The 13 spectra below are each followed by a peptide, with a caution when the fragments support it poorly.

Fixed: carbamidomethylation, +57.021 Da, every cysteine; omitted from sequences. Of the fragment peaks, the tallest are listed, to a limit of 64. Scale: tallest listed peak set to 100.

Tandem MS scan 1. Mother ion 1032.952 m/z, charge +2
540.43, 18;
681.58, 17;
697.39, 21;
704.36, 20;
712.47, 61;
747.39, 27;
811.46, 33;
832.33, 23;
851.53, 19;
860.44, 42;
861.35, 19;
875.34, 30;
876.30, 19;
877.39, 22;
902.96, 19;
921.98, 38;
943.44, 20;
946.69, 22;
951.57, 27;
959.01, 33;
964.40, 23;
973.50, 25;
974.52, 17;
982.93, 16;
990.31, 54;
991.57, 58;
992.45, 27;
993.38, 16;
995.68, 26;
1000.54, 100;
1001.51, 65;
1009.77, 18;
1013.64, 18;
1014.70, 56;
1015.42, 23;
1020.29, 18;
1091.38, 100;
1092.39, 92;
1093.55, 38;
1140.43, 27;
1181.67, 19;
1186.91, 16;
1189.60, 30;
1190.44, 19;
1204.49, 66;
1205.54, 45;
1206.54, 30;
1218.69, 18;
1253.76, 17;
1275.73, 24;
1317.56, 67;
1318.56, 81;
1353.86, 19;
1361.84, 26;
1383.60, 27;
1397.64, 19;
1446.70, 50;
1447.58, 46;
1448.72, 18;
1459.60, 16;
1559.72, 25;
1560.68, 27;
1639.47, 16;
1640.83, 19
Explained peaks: [(747.39, "b(6)"), (832.33, "a(7)"), (860.44, "b(7)"), (861.35, "b(7) isotope"), (875.34, "y(7)"), (876.30, "y(7) isotope"), (973.50, "b(8)"), (974.52, "b(8) isotope"), (990.31, "y(8)"), (1091.38, "y(9)"), (1189.60, "b(10)"), (1190.44, "b(10) isotope"), (1204.49, "y(10)"), (1205.54, "y(10) isotope"), (1317.56, "y(11)"), (1318.56, "b(11)-H2O"), (1446.70, "y(12)"), (1447.58, "y(12) isotope"), (1559.72, "y(13)"), (1560.68, "y(13) isotope")]
Best hit: YPEDIELLTDM[+15.9949]GMDSYR with an M+1 precursor, moderate, 80%; alternatively YPEDIELLTDMGM[+15.9949]DSYR with an M+1 precursor, very low, 15%
The doubt is over which residue is modified.

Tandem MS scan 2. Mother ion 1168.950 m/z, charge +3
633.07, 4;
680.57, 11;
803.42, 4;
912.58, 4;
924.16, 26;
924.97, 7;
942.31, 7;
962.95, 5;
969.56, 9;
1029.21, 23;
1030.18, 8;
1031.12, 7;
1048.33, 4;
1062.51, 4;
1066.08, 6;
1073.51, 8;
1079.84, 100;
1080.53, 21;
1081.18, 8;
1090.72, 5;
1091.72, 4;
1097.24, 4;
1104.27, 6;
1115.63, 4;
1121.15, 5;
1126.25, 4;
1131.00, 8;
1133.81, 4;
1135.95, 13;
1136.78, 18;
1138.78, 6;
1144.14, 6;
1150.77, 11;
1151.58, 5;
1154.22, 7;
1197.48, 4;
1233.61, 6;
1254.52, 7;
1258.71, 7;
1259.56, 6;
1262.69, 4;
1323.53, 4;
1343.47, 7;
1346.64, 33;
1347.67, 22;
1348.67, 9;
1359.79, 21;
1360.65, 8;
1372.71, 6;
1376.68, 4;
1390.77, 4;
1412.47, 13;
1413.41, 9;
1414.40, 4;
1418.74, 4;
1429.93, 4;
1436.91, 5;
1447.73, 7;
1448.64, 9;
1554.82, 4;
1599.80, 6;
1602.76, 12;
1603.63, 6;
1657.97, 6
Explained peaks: [(680.57, "y(13) 2+"), (924.16, "y(17) 2+"), (969.56, "y(9)"), (1029.21, "y(19) 2+"), (1079.84, "y(20) 2+"), (1135.95, "y(21) 2+"), (1233.61, "b(11)"), (1262.69, "y(12)"), (1343.47, "y(25) 2+"), (1346.64, "b(12)"), (1347.67, "b(12) isotope"), (1359.79, "y(13)"), (1360.65, "y(13) isotope"), (1447.73, "b(13)"), (1657.97, "b(15)")]
Best hit: EVYTNLVEEGVITPIPDFQPPPVPQDLNAAIK with an M+1 precursor, high, 90%
Mods: none | Theoretical neutral mass: 3502.8236 Da | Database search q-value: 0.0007

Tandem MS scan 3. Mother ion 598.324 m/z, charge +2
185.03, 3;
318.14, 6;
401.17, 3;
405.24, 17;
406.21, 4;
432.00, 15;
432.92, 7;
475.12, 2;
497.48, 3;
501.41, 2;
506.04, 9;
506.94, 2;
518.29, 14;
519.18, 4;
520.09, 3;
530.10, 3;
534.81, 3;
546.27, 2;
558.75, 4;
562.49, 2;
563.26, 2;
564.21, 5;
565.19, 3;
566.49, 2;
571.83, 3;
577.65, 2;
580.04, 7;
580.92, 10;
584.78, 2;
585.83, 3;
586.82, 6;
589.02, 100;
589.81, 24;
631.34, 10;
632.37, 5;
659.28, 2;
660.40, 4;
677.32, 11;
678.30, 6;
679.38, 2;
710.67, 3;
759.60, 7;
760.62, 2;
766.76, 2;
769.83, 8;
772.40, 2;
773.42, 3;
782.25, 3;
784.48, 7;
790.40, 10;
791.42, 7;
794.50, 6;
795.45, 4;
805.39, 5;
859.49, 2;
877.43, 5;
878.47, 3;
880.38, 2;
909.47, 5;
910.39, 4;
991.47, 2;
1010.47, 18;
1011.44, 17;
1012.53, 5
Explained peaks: [(185.03, "b(2)"), (318.14, "y(3)"), (401.17, "b(4)"), (405.24, "y(4)"), (406.21, "y(4) isotope"), (506.04, "y(9) 2+"), (518.29, "y(5)"), (519.18, "y(5) isotope"), (546.27, "b(5)-H2O"), (564.21, "b(5)"), (589.02, "p-H2O 2+"), (631.34, "y(6)"), (632.37, "y(6) isotope"), (659.28, "b(6)-H2O"), (677.32, "b(6)"), (678.30, "b(6) isotope"), (772.40, "b(7)-H2O"), (790.40, "b(7)"), (794.50, "y(7)"), (795.45, "y(7) isotope"), (859.49, "b(8)-H2O"), (877.43, "b(8)"), (878.47, "b(8) isotope"), (909.47, "y(8)"), (991.47, "b(9)"), (1010.47, "y(9)")]
Best hit: ALTDYIISNGK with an M+1 precursor, very high, 99%
Mods: none | Theoretical neutral mass: 1193.6292 Da | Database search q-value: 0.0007

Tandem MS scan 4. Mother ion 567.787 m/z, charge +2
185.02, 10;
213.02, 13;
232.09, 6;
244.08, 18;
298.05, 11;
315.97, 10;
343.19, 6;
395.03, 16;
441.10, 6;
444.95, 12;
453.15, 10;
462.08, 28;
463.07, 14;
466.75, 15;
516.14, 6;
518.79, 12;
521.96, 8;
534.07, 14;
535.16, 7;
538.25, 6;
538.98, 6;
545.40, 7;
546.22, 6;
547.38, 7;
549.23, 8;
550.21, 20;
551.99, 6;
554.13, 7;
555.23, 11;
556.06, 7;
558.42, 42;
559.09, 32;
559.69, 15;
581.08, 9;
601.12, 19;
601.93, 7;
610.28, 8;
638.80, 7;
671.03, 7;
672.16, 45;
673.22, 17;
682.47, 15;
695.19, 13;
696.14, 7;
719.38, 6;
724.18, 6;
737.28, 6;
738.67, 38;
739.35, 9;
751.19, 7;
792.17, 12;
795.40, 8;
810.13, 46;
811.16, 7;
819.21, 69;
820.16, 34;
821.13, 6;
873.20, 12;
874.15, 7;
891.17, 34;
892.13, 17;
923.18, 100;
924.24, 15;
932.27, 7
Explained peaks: [(244.08, "y(2)"), (298.05, "b(3)-H2O"), (315.97, "b(3)"), (343.19, "y(3)"), (444.95, "b(4)-H2O"), (463.07, "b(4)"), (466.75, "y(8) 2+"), (516.14, "b(5)-H2O"), (534.07, "b(5)"), (558.42, "p-H2O 2+"), (601.12, "y(5)"), (601.93, "y(5) isotope"), (672.16, "y(6)"), (673.22, "y(6) isotope"), (792.17, "b(7)"), (819.21, "y(7)"), (820.16, "y(7) isotope"), (873.20, "b(8)-H2O"), (891.17, "b(8)"), (892.13, "b(8) isotope"), (932.27, "y(8)")]
Best hit: N[+0.9840]SIFAEEVPK, very high, 98%
Mods: deamidation on N1 | Theoretical neutral mass: 1133.5605 Da | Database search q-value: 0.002

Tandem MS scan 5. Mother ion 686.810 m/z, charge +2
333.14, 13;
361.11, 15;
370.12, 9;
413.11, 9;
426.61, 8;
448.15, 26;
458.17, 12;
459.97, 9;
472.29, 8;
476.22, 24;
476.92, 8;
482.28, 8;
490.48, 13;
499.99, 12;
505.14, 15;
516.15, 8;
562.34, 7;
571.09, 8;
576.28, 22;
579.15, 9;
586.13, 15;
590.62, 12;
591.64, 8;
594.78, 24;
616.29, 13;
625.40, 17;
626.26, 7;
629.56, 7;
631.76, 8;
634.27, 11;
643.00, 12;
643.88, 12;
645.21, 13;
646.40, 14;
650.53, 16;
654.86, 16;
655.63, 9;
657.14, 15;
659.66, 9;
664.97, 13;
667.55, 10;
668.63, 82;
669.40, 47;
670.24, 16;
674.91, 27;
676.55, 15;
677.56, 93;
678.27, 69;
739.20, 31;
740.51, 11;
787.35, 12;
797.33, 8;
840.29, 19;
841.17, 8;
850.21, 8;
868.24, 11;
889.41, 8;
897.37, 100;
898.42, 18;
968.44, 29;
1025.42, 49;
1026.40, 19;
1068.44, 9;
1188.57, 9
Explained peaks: [(333.14, "y(3)"), (370.12, "y(7) 2+"), (448.15, "y(4)"), (458.17, "b(5)-H2O"), (476.22, "b(5)"), (505.14, "y(5) or a(6)"), (516.15, "b(6)-NH3"), (576.28, "y(6)"), (594.78, "y(12) 2+"), (616.29, "b(7)-H2O"), (634.27, "b(7)"), (677.56, "p-H2O 2+"), (739.20, "y(7)"), (797.33, "b(8)"), (840.29, "y(8)"), (841.17, "y(8) isotope"), (868.24, "b(9)"), (897.37, "y(9)"), (898.42, "y(9) isotope"), (968.44, "y(10)"), (1025.42, "y(11)"), (1026.40, "y(11) isotope"), (1188.57, "y(12)")]
Best hit: SPYGAGTYAGDGTR, very high, 99%
Mods: none | Theoretical neutral mass: 1371.6055 Da | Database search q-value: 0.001

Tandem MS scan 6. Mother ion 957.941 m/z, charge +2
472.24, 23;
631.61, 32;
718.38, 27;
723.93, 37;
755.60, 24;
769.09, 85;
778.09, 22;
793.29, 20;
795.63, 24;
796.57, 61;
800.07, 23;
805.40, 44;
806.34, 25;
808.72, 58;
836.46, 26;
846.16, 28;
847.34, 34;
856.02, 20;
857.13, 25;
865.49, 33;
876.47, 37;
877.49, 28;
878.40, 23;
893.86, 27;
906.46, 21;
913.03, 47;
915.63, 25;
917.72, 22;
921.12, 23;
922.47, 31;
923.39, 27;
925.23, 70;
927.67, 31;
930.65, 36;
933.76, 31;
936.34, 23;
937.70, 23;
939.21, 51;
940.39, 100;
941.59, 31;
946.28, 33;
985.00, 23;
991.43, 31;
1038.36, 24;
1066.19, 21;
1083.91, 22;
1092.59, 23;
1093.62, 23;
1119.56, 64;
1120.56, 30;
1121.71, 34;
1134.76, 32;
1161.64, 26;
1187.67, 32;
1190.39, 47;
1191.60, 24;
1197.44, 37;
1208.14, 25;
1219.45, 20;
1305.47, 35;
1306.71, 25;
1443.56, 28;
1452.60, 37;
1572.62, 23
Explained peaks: [(472.24, "y(4)"), (718.38, "y(6)"), (778.09, "b(7)-NH3"), (805.40, "y(7)"), (806.34, "y(7) isotope"), (808.72, "y(15) 2+"), (856.02, "y(16)-H2O 2+"), (876.47, "y(8)"), (906.46, "b(9)-NH3"), (991.43, "y(9)"), (1038.36, "b(10)"), (1119.56, "y(11)"), (1120.56, "y(11) isotope"), (1190.39, "y(12)"), (1305.47, "y(13)"), (1452.60, "y(14)")]
Best hit: ANLYM[+15.9949]DAGADASFVEAPR with an M+1 precursor, high, 95%
Mods: oxidation on M5 | Theoretical neutral mass: 1912.8625 Da | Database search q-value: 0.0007

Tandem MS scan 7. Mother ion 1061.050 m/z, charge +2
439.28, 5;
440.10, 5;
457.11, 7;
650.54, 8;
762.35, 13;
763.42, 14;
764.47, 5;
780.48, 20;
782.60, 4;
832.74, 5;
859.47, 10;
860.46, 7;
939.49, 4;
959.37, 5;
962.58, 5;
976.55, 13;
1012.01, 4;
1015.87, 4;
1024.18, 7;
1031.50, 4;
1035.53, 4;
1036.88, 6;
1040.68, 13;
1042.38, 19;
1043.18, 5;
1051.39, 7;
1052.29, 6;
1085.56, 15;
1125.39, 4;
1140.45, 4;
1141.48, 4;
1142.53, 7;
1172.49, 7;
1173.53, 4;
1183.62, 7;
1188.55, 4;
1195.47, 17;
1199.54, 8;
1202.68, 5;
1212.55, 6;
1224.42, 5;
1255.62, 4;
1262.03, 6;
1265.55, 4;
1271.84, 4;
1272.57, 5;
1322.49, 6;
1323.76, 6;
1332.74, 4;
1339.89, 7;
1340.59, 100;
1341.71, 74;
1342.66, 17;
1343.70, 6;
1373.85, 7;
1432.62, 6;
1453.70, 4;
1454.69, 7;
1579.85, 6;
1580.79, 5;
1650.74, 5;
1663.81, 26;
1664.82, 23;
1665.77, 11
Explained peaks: [(439.28, "b(4)-H2O"), (457.11, "b(4)"), (762.35, "y(8)"), (763.42, "b(7)-NH3"), (764.47, "b(7)-NH3 isotope"), (780.48, "b(7)"), (859.47, "b(8)-H2O or y(9)"), (939.49, "y(19) 2+"), (1035.53, "b(10)"), (1085.56, "y(11)"), (1172.49, "y(12)"), (1173.53, "y(12) isotope"), (1340.59, "y(14)"), (1341.71, "y(14) isotope"), (1453.70, "y(15)"), (1663.81, "y(17)"), (1664.82, "y(17) isotope")]
Best hit: QNTLPLLPASPEPGEDGVASK with an M+1 precursor, high, 90%
Mods: none | Theoretical neutral mass: 2119.0797 Da | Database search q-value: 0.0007

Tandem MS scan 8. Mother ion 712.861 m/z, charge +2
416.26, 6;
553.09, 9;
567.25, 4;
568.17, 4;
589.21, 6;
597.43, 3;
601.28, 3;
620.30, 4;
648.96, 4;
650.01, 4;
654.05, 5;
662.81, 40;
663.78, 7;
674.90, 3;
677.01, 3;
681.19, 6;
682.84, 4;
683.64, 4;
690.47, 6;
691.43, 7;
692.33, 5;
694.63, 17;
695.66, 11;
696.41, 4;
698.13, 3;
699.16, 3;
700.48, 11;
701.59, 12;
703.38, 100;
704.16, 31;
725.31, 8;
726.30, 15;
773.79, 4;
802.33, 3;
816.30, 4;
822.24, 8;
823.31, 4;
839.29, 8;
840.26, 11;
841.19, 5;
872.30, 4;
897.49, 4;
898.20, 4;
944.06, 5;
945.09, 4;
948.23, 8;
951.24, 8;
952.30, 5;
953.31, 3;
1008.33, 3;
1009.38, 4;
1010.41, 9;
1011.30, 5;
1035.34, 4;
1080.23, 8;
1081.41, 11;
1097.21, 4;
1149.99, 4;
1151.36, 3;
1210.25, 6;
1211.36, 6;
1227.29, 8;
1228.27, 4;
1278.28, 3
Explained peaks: [(662.81, "y(11) 2+"), (703.38, "p-H2O 2+"), (822.24, "y(7)"), (823.31, "y(7) isotope"), (951.24, "y(8)"), (952.30, "y(8) isotope"), (1035.34, "b(9)"), (1080.23, "y(9)"), (1210.25, "y(10)-NH3"), (1211.36, "y(10)-NH3 isotope"), (1227.29, "y(10)"), (1228.27, "y(10) isotope")]
Best hit: VPFEEFNTALEK with an M+1 precursor, very high, 98%
Mods: none | Theoretical neutral mass: 1422.7031 Da | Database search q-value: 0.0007

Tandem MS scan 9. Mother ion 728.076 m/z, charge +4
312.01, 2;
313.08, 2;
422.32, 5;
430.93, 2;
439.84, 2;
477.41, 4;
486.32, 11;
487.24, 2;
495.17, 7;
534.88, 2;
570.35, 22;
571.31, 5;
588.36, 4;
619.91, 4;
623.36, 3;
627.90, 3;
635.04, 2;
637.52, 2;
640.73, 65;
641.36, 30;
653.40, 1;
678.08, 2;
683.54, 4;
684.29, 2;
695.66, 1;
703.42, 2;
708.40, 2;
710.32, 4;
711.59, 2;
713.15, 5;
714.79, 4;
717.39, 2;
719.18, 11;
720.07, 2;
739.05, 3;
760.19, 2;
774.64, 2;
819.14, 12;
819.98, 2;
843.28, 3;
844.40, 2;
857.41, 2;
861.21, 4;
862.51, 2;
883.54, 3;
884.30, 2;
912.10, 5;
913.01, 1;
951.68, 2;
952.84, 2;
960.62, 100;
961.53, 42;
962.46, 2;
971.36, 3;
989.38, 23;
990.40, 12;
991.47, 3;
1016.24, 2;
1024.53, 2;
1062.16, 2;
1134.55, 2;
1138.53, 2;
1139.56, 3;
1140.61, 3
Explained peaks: [(486.32, "b(10)-H2O 2+"), (495.17, "b(10) 2+"), (570.35, "b(6)-H2O"), (588.36, "b(6)"), (623.36, "y(5)"), (640.73, "y(16) 3+"), (703.42, "b(7)"), (710.32, "y(11) 2+"), (819.14, "y(13) 2+"), (843.28, "b(9)-H2O"), (844.40, "b(9)-H2O isotope"), (861.21, "b(9)"), (960.62, "y(16) 2+"), (971.36, "b(10)-H2O"), (989.38, "b(10)"), (990.40, "b(10) isotope")]
Best hit: KDGTSVDGTQPGECGNNYELYPVDHR with an M+1 precursor, very high, 99%
Mods: only the fixed ones | Theoretical neutral mass: 2907.2730 Da | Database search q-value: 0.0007

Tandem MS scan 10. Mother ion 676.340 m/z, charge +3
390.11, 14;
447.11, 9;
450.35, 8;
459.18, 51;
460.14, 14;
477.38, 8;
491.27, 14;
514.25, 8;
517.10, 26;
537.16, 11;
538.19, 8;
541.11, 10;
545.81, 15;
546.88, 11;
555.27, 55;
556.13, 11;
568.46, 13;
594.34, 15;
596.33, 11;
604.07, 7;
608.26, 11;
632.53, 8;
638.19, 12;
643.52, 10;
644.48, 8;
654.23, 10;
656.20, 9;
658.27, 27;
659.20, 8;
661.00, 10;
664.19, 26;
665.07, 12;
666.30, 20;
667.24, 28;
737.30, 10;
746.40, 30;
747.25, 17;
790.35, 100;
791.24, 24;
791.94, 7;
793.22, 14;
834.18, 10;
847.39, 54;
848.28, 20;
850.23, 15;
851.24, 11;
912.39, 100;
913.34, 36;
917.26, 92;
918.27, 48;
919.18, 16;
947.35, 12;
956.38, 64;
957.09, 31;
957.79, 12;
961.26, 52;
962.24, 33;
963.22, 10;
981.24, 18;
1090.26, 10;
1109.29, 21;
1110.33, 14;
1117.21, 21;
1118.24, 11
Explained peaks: [(450.35, "y(9)-H2O 2+"), (459.18, "y(9) 2+"), (491.27, "b(9) 2+"), (514.25, "y(10)-H2O 2+"), (555.27, "b(10) 2+"), (661.00, "y(13) 2+ or b(12) 2+"), (793.22, "b(7)"), (850.23, "b(8)"), (917.26, "y(9)"), (918.27, "y(9) isotope"), (981.24, "b(9)"), (1109.29, "b(10)"), (1110.33, "b(10) isotope")]
Best hit: KFESTLSGMQPDTALAMAK with an M+1 precursor, very low, 30%

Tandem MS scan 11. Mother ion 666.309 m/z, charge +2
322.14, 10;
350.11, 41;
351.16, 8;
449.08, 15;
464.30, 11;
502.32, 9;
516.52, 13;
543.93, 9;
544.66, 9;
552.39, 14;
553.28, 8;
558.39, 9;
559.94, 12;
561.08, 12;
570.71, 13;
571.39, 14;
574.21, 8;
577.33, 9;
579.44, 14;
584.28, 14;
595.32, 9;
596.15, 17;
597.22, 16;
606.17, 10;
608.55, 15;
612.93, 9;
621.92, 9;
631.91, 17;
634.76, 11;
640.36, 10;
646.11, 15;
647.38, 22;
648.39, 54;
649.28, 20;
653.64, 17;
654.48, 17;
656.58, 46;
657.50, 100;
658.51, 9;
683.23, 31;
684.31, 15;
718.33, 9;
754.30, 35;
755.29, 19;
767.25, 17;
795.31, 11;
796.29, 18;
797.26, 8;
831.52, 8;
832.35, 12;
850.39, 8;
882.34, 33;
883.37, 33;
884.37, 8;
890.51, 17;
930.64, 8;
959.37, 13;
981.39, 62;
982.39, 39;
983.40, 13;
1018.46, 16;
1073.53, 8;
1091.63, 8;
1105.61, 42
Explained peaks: [(322.14, "a(2)"), (350.11, "b(2)"), (351.16, "b(2) isotope"), (449.08, "b(3)"), (577.33, "b(4)"), (584.28, "y(9) 2+"), (596.15, "y(4)"), (648.39, "b(5)"), (649.28, "b(5) isotope"), (656.58, "p-H2O 2+"), (683.23, "y(5)"), (684.31, "y(5) isotope"), (754.30, "y(6)"), (755.29, "y(6) isotope"), (882.34, "y(7)"), (981.39, "y(8)"), (982.39, "y(8) isotope")]
Best hit: YWVQASYEER with an M+1 precursor, very high, 99%
Mods: none | Theoretical neutral mass: 1329.5990 Da | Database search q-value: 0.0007

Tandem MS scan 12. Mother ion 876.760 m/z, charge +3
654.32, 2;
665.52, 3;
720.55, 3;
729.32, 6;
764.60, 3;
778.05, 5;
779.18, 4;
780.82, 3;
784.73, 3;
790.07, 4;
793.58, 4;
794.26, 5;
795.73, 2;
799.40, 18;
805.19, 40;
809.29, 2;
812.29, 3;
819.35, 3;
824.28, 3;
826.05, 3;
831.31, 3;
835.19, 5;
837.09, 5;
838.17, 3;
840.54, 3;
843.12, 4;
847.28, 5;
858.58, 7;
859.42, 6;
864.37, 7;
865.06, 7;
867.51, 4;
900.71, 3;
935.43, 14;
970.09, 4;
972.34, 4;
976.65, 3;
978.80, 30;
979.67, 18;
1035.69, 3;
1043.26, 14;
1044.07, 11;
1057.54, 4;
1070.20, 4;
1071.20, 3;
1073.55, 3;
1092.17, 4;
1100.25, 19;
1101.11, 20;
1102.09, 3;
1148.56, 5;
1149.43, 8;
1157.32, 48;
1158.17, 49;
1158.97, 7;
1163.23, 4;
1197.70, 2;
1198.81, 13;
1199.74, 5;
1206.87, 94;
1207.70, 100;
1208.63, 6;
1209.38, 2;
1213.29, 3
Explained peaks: [(805.19, "y(21) 3+"), (935.43, "y(16) 2+"), (978.80, "y(17) 2+"), (1043.26, "y(18) 2+"), (1100.25, "y(19) 2+"), (1157.32, "y(20) 2+"), (1206.87, "y(21) 2+")]
Best hit: TIVNNESAEIVQMFNSEFAHFAK with an M+2 precursor, high, 85%; alternatively TIVNNESAEIVQMFN[+0.9840]SEFAHFAK with an M+1 precursor, very low, 10%
A deamidated peptide is hard to tell from a heavier isotope of the unmodified one.
Mods: none | Theoretical neutral mass: 2625.2533 Da | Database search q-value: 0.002

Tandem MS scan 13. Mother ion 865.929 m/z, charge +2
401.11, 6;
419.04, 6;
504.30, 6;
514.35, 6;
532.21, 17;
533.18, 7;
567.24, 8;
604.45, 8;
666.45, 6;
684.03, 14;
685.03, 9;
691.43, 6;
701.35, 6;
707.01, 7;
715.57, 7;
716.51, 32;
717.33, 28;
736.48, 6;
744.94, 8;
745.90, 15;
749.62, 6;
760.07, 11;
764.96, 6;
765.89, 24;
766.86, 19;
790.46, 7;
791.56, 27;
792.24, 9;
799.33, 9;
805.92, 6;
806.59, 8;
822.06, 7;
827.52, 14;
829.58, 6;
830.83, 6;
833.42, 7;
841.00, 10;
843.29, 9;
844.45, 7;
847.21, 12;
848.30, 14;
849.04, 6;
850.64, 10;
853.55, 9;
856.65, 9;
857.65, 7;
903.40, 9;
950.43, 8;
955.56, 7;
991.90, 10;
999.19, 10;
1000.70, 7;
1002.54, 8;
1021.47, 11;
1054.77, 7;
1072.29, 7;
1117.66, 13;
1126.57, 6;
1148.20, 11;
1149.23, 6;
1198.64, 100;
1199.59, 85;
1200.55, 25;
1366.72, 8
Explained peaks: [(401.11, "b(4)-H2O"), (419.04, "b(4)"), (504.30, "a(5)"), (514.35, "b(5)-H2O"), (532.21, "b(5)"), (533.18, "b(5) isotope"), (604.45, "y(6)"), (822.06, "y(16) 2+"), (827.52, "b(8)"), (856.65, "p-H2O 2+"), (903.40, "y(9)"), (1002.54, "y(10)"), (1126.57, "b(11)"), (1198.64, "y(12)"), (1199.59, "y(12) isotope")]
Best hit: SSDEIPVVDLAGLDGDK with an M+1 precursor, moderate, 75%

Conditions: Sample species: Ceratopteris richardii. The protein sample was treated with trypsin for digestion. The peptides were measured on Orbitrap Fusion. Fragment masses are of low resolution, good to about 0.5 m/z.